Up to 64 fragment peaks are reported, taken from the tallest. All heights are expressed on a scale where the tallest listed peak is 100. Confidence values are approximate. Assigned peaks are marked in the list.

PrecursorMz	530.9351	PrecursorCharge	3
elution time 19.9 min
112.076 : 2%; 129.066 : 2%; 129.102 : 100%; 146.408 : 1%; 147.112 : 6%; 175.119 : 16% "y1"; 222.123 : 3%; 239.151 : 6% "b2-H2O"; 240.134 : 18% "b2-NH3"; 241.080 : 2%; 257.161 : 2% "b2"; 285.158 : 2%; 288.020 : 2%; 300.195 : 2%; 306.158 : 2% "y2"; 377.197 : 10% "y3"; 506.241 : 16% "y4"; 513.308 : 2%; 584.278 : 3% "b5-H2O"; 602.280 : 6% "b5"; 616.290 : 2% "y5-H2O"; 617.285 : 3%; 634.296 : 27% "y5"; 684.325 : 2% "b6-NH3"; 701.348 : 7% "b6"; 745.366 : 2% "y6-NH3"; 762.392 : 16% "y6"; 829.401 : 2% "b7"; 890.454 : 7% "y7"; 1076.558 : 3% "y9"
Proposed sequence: KQEESVQKQEAMR [99%]
Monoisotopic mass: 1589.7832 Da | Precursor error: +0.2 ppm | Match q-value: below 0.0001 | Residues whose order the peaks leave open: K1-Q2

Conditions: This one is from Homo sapiens. Recorded for this sample: strain: M9-ENL1; material: cell lysate; extract: neutravidin pull-down with biotinylated micheliolide probe. Protease: trypsin. Spectra were recorded on Q Exactive Plus using HCD fragmentation.